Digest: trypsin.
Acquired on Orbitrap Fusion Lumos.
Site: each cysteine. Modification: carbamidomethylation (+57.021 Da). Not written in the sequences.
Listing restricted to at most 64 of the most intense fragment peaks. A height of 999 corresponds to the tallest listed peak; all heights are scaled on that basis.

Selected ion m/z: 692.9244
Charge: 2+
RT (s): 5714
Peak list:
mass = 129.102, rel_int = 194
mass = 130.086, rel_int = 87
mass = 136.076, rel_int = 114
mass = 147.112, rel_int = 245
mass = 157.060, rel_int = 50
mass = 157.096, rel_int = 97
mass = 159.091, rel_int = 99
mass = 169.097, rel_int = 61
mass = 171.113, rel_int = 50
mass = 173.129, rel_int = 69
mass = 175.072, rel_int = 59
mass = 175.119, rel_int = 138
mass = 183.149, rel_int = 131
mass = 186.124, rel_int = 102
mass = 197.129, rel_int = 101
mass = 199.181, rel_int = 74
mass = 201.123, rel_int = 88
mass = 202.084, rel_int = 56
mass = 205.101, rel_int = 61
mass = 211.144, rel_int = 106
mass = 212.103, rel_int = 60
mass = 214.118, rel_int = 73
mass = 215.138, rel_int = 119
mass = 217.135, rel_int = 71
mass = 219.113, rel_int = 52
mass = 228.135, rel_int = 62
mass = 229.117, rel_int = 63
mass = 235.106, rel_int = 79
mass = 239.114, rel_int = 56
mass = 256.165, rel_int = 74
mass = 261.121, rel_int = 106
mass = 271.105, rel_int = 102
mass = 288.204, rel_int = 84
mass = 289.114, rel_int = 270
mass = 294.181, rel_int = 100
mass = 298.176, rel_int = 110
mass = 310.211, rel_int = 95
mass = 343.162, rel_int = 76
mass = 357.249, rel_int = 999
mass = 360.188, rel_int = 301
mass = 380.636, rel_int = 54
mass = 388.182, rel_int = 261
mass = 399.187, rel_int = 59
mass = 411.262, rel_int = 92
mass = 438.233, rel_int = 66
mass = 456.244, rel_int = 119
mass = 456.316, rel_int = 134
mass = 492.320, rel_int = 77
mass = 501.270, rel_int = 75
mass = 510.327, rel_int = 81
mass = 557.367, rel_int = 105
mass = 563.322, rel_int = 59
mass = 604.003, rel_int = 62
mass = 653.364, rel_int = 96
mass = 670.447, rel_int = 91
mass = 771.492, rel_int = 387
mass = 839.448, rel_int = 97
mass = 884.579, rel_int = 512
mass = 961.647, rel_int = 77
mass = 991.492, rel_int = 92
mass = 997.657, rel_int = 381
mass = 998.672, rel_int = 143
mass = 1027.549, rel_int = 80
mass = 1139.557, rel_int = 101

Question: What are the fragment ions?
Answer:
  129.102 y(1)-H2O
  130.086 y(1)-NH3
  147.112 y(1)
  157.060 b(2)-H2O
  173.129 internal-TV-CO
  175.072 b(2)
  183.149 internal-PI-CO
  186.124 internal-NV-CO
  197.129 internal-VP
  201.123 internal-TV
  211.144 internal-PI
  214.118 internal-NV
  215.138 internal-LT
  261.121 a(3)
  271.105 b(3)-H2O
  289.114 b(3)
  298.176 internal-TVP
  310.211 internal-VPI
  357.249 y(3)
  360.188 a(4)
  388.182 b(4)
  411.262 internal-LTVP
  456.316 y(4)
  501.270 b(5)
  557.367 y(5)
  670.447 y(6)
  771.492 y(7)
  884.579 y(8)
  997.657 y(9)

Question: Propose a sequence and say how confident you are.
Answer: SSNVLLTLTVPIK - 99%